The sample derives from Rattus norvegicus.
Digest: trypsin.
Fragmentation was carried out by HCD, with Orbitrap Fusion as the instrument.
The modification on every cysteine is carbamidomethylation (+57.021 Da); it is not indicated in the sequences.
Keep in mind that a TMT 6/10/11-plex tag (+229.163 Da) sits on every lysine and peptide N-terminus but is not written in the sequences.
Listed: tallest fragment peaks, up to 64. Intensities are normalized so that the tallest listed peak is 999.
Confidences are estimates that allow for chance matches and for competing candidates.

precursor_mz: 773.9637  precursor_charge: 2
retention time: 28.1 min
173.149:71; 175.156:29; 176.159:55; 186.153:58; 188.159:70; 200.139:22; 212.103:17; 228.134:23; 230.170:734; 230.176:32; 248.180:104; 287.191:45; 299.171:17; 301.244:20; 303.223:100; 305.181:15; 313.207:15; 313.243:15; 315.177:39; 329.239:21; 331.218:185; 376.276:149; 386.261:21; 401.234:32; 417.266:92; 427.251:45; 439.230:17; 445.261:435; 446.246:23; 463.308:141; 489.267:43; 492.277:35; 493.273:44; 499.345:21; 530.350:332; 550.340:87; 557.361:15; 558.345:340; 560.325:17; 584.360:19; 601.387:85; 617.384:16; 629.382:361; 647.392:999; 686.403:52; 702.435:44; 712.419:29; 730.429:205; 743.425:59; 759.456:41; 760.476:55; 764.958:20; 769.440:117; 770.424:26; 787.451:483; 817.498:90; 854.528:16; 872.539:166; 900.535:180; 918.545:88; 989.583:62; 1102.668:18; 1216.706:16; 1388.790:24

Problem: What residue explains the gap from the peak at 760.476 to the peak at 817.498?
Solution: The spacing comes out at 57.022. That corresponds to glycine (G), residue mass 57.021.

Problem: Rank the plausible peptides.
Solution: TNLATGIPSSK
Est. probability: 0.99
Close rivals: none

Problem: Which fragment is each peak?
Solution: int. NL-CO at 200.14 | int. NL at 228.13 | tag ion at 230.17 | int. NLA at 299.17 | a1 at 303.22 | b1 at 331.22 | y1 at 376.28 | a2 at 417.27 | b2-H2O at 427.25 | b2 at 445.26 | y2 at 463.31 | a3 at 530.35 | y3 at 550.34 | b3 at 558.35 | a4 at 601.39 | b4 at 629.38 | y4 at 647.39 | a5 at 702.44 | b5-H2O at 712.42 | b5 at 730.43 | a6 at 759.46 | y5 at 760.48 | precursor-H2O++ at 764.96 | b6-H2O at 769.44 | b6-NH3 at 770.42 | b6 at 787.45 | y6 at 817.50 | a7 at 872.54 | b7 at 900.54 | y7 at 918.55 | y8 at 989.58 | y9 at 1102.67 | y10 at 1216.71

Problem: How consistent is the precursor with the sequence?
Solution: The m/z calculates to 773.9639, so the error is -0.2 ppm.

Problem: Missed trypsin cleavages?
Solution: None were missed.

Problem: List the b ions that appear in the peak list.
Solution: b1, b2, b3, b4, b5, b6 and b7.